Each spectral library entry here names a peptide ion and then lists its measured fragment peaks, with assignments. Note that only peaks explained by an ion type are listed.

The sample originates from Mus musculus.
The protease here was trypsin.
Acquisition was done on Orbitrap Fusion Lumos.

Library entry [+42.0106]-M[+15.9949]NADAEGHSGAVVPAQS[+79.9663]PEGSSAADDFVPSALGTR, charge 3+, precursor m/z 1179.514
110.071 7 Imm-H
120.080 4 Imm-F
158.092 4 y1-NH3
175.119 13 y1
190.053 11 b1
199.107 5 internal PE-CO
227.102 6 internal PE
238.119 7 internal PSA-H2O
240.097 4 b2-CH4SO
256.129 6 internal PSA
297.155 5 internal PAQ
304.096 8 b2
333.188 11 y3
369.213 5 internal PSAL
375.132 5 b3
446.271 4 y4
701.393 100 y7
800.461 7 y8
820.321 5 b8-CH4SO
856.326 5 a8
884.320 9 b8
907.349 6 b9-CH4SO
947.530 20 y9
964.373 9 b10-CH4SO
971.347 5 b9
1028.372 8 b10
1035.412 15 b11-CH4SO
1062.557 21 y10
1071.410 5 a11
1099.411 20 b11
1134.481 20 b12-CH4SO
1170.480 4 a12
1177.584 13 y11
1198.478 10 b12
1233.546 10 b13-CH4SO
1248.617 15 y12
1297.544 13 b13
1319.659 7 y13
1406.687 9 y14
1550.741 12 y16
1776.827 5 y18
Probability correct: 98%

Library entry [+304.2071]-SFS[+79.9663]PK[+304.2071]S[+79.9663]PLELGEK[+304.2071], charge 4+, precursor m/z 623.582
120.080 15 Imm-F
305.214 32 whole tag
340.186 5 internal PLE
392.245 14 b1
451.319 100 y1
539.314 8 b2
580.361 16 y2
608.335 29 b3-H3PO4
637.383 51 y3
750.466 13 y4
1137.689 12 b5-H3PO4
1304.687 34 b6-H3PO4
Probability correct: 99%

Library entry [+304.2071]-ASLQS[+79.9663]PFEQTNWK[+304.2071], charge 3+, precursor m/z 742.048
120.080 11 Imm-F
159.091 9 Imm-W
217.133 12 internal PF-CO
245.128 6 internal PF
305.214 18 whole tag
348.256 6 a1
374.171 8 internal PFE
376.251 21 b1
451.319 100 y1
463.283 37 b2
548.372 57 a3
558.356 12 b3-H2O
576.367 63 b3
637.399 50 y2
704.425 51 b4
734.416 8 y3-NH3
751.441 34 y3
773.447 82 b5-H3PO4
835.464 8 y4-NH3
852.489 31 y4
870.499 50 b6-H3PO4
962.537 9 y5-H2O
963.522 10 y5-NH3
980.547 7 y5
1017.567 18 b7-H3PO4
1109.587 6 y6
1146.610 30 b8-H3PO4
1274.670 6 b9-H3PO4
Probability correct: 99%

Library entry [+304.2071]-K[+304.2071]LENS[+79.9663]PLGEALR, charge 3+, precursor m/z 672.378
175.118 44 y1
288.203 6 y2
305.214 19 whole tag
359.239 16 y3
369.261 10 b1++
425.803 8 b2++
490.325 18 b3++
545.303 14 y5
547.346 8 b4++
622.326 7 b5-NH3++
755.440 100 y7
779.958 8 b9-H3PO4++
824.464 9 y8-H3PO4
938.502 16 y9-H3PO4
1067.548 13 y10-H3PO4
1162.707 51 b5-H3PO4
1180.628 8 y11-H3PO4
Probability correct: 99%

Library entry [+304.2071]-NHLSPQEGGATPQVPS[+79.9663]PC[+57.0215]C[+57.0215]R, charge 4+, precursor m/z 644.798
110.071 4 Imm-H
175.119 7 y1
305.214 5 whole tag
318.123 3 y2-NH3
495.180 8 y3
592.232 44 y4
661.254 11 y5-H3PO4
756.432 8 b4
758.306 100 y6-H3PO4
856.283 45 y6
981.542 5 b6
1110.585 11 b7
1167.607 4 b8
1224.627 25 b9
1267.670 11 a10
1278.640 8 b10-NH3
1295.665 39 b10
1368.717 7 a11
1378.699 45 b11-H2O
1396.712 59 b11
1493.766 5 b12
1603.808 8 b13-H2O
1621.823 13 b13
Probability correct: 99%